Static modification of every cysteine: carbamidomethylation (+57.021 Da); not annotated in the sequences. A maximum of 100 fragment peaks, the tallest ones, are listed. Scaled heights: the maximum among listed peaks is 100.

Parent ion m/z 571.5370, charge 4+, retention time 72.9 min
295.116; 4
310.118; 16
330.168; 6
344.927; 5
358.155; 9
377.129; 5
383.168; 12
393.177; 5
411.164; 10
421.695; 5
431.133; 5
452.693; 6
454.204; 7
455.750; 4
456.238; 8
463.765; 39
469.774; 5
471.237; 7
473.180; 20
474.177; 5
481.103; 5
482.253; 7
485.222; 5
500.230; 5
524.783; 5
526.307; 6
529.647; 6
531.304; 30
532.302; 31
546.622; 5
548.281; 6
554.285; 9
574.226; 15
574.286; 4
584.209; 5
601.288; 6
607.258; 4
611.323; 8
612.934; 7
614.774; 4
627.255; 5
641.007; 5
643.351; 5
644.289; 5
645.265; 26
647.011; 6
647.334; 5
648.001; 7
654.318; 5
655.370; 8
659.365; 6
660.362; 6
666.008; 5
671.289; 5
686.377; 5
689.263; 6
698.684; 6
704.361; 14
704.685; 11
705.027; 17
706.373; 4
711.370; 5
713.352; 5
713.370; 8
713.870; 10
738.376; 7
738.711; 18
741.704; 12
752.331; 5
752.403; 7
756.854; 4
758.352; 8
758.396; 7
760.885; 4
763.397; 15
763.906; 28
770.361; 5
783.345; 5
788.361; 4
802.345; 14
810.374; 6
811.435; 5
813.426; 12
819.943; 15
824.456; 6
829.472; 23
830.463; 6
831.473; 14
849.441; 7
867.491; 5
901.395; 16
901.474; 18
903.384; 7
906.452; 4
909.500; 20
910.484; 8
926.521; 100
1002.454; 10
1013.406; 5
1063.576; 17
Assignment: ATDGHYITDVFHPGLQGWIR
Posterior probability: 50%
Could also be: ATDGHYITDVFHPGLQGWLR (50%)
Fragment matches (top candidate): int(DGH) (310.118); int(ITD) (330.168); int(GHY) (358.155); int(TDGH) (411.164); y8++ (463.765); int(GHYI) (471.237); int(DGHY) (473.180); y4 (531.304); y9++ (532.302); b6-H2O (627.255); b6 (645.265); y16+++ (647.011); y11++ (655.370); y5 (659.365); y17+++ (666.008); y18+++ (704.361); b7 (758.352); y13++ (763.397); y14-NH3++ (811.435); y14++ (819.943); y7 (829.472); y15++ (901.474); y8-NH3 (909.500); y8 (926.521); y9 (1063.576)

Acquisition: Sample organism: Adineta vaga. Enzyme: trypsin. Data acquired on timsTOF Pro.